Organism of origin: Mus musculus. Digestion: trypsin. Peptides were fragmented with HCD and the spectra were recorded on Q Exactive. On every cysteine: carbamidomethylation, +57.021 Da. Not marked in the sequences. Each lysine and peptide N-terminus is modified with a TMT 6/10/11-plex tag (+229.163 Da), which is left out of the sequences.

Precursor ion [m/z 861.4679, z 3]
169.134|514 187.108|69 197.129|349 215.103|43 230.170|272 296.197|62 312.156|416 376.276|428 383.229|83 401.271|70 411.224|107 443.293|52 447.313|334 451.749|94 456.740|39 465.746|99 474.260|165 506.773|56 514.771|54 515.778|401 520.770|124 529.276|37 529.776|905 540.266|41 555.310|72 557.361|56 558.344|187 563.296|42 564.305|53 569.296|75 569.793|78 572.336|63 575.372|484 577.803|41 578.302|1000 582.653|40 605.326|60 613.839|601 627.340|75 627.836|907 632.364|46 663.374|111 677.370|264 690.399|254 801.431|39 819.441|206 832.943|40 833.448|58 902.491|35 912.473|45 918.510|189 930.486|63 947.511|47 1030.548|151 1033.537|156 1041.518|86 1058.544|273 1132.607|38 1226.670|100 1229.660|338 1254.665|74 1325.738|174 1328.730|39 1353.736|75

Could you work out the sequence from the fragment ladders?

The 3+ precursor ion, m/z 861.4679, has neutral mass 2581.382 Da.

y series read C-terminus first; origin at water plus a proton (19.018):
y1 376.276: +357.258 = K(+229.16)
y2 447.313: +71.037 = A
y3 575.372: +128.059 = Q
y4 690.399: +115.027 = D
y5 819.441: +129.042 = E
y6 918.510: +99.069 = V
y7 1033.537: +115.027 = D
y8 1132.607: +99.070 = V
y9 1229.660: +97.053 = P
y10 1328.730: +99.070 = V
MH+ minus the last y ion: 1253.66 = unidentified residues

b-ion ladder, read starting at the N-terminus, from a single proton (1.007):
b2 443.293: +442.286 = a gap that fits G + R, or N + V, after taking off the terminal +229.16 (order open)
b3 572.336: +129.043 = E
b? 930.486: +358.150 = unidentified residues
b? 1058.544: +128.058 = Q
b? 1254.665: +196.121 = a gap that fits P + V (order open)
b? 1353.736: +99.071 = V

The steps fix [442.286 Da]E[358.150 Da]Q[196.121 Da]VPVDVEDQAK, where a mass stands for residues that they leave open.

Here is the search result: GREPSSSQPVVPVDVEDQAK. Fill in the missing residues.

442.286 Da is [TMT6plex]-GR, whose residues add up to 442.286.
358.150 Da is PSSS, whose residues add up to 358.149.
196.121 Da is PV, whose residues add up to 196.121.
Its calculated mass is 2581.375 Da, and the precursor gives 2581.382.

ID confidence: 99%
Peak assignments: {"169.134": "int(PV-28)", "187.108": "int(VD-28)", "197.129": "int(PV)", "215.103": "int(VD)", "230.170": "intact tag", "296.197": "int(PVV)", "312.156": "int(PVD)", "376.276": "y1", "411.224": "int(VPVD)", "443.293": "b2", "447.313": "y2", "456.740": "b7-18^2", "465.746": "b7^2", "520.770": "b8-18^2", "529.776": "b8^2", "540.266": "int(PVDVE)", "555.310": "b3-17", "557.361": "y3-18", "558.344": "y3-17", "569.296": "b9-18^2", "569.793": "b9-17^2", "572.336": "b3", "575.372": "y3", "578.302": "b9^2", "627.836": "b10^2", "677.370": "b11^2", "690.399": "y4", "801.431": "y5-18", "819.441": "y5", "832.943": "b14^2", "833.448": "b14^2 M+1", "902.491": "a7", "912.473": "b7-18", "918.510": "y6", "930.486": "b7", "1030.548": "a8", "1033.537": "y7", "1041.518": "b8-17", "1058.544": "b8", "1132.607": "y8", "1226.670": "a10", "1229.660": "y9", "1254.665": "b10", "1325.738": "a11", "1328.730": "y10", "1353.736": "b11"}